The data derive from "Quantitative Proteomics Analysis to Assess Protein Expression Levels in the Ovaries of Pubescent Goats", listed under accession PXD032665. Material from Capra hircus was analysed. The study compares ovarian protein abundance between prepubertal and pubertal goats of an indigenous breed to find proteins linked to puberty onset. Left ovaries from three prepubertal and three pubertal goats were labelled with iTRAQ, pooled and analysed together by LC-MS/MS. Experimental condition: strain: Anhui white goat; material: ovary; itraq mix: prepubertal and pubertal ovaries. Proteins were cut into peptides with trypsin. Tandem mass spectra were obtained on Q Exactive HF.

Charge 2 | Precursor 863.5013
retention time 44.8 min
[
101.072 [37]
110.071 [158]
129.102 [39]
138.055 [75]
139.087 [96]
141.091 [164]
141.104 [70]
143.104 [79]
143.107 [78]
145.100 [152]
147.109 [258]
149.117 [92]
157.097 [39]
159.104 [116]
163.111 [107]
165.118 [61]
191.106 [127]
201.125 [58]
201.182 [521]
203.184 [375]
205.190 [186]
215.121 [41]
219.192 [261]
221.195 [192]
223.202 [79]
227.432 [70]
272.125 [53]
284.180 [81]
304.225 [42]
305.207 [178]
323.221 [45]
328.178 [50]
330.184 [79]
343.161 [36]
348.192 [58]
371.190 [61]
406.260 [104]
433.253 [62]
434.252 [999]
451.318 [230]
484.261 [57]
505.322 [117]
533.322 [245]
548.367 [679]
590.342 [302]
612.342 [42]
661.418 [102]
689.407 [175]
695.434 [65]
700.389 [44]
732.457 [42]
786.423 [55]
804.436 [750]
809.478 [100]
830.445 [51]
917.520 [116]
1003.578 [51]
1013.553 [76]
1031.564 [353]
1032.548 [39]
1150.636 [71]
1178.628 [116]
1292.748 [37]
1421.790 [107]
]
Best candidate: [+304.2054]-EVGVDINFPK[+304.2054]
Match confidence: 99%
Formula: C65[13C]14H128N18[15N]2O22 | Calculated mass: 1724.9922 Da | Precursor error: -2.4 ppm | Backbone bonds with an ion: 9 of 9 | Protein match: AHNAK nucleoprotein (AHNAK, A0A452EQJ4) | Position in protein: 5206-5215 | Order not shown by the fragments: none
Peak assignments:
434.252 b1
804.436 b5
548.367 y2
1031.564 b7
590.342 b3
533.322 b2
451.318 y1
689.407 b4
505.322 a2
917.520 b6
1178.628 b8
406.260 a1
661.418 a4
809.478 y4
1013.553 b7-H2O
1150.636 a8
695.434 y3
371.190 VGVD internal
786.423 b5-H2O
272.125 GVD internal
129.102 VG-CO internal
157.097 VG internal
1292.748 y9
343.161 DIN internal